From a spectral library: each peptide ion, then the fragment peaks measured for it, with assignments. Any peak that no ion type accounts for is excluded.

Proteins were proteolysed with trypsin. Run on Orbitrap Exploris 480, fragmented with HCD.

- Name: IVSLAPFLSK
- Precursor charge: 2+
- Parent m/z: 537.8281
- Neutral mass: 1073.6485
120.080 (0.052) (imm. F)
129.102 (0.087) (y1-H2O)
130.085 (0.015) (y1-NH3)
147.112 (0.053) (y1)
159.112 (0.018) (internal-VS-CO)
169.097 (0.034) (internal-AP)
173.127 (0.094) (internal-SL-CO)
183.112 (0.034) (internal-SL-H2O)
185.164 (1.000) (a2)
187.107 (0.035) (internal-VS)
201.121 (0.084) (internal-SL)
213.159 (0.304) (b2)
217.132 (0.068) (internal-PF-CO)
234.144 (0.078) (y2)
245.127 (0.175) (internal-PF)
254.148 (0.014) (internal-SLA-H2O)
272.158 (0.058) (internal-SLA)
282.180 (0.162) (b3-H2O)
300.190 (0.076) (b3)
316.165 (0.047) (internal-APF)
347.227 (0.141) (y3)
358.211 (0.105) (internal-PFL)
369.210 (0.016) (internal-SLAP)
371.224 (0.021) (internal-VSLA)
429.250 (0.043) (internal-LAPF)
445.245 (0.077) (internal-PFLS)
494.296 (0.034) (y4)
573.335 (0.043) (y5-H2O)
591.347 (0.598) (y5)
644.373 (0.027) (y6-H2O)
645.364 (0.017) (y6-NH3)
662.384 (0.248) (y6)
775.471 (0.049) (y7)
844.484 (0.032) (y8-H2O)
862.498 (0.548) (y8)
961.563 (0.085) (y9)
How sure: secure, 99%

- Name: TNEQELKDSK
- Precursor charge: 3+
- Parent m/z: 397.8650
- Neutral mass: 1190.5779
129.102 (1.000) (y1-H2O)
130.086 (0.162) (y1-NH3)
147.112 (0.234) (y1)
188.101 (0.044) (a2)
198.087 (0.069) (b2-H2O)
199.071 (0.088) (b2-NH3)
216.097 (0.203) (b2)
216.134 (0.117) (y2-H2O)
226.082 (0.062) (internal-NE-H2O)
234.144 (0.852) (y2)
240.098 (0.124) (internal-EQ-H2O)
242.186 (0.052) (internal-LK)
244.092 (0.102) (internal-NE)
244.126 (0.046) (internal-KD)
258.108 (0.069) (internal-EQ)
295.677 (0.048) (y5²⁺)
327.130 (0.029) (b3-H2O)
331.161 (0.051) (y3-H2O)
345.139 (0.040) (b3)
349.168 (0.240) (y3)
357.211 (0.044) (internal-LKD)
415.224 (0.079) (y7-H2O²⁺)
415.717 (0.086) (y7-NH3²⁺)
459.254 (0.057) (y4-H2O)
477.264 (0.188) (y4)
479.741 (0.141) (y8-H2O²⁺)
486.252 (0.033) (internal-ELKD)
501.188 (0.040) (internal-NEQE)
537.259 (0.102) (y9-NH3²⁺)
545.772 (0.048) (y9²⁺)
590.347 (0.142) (y5)
701.372 (0.065) (y6-H2O)
719.387 (0.176) (y6)
830.424 (0.087) (y7-NH3)
847.447 (0.069) (y7)
How sure: secure, 99%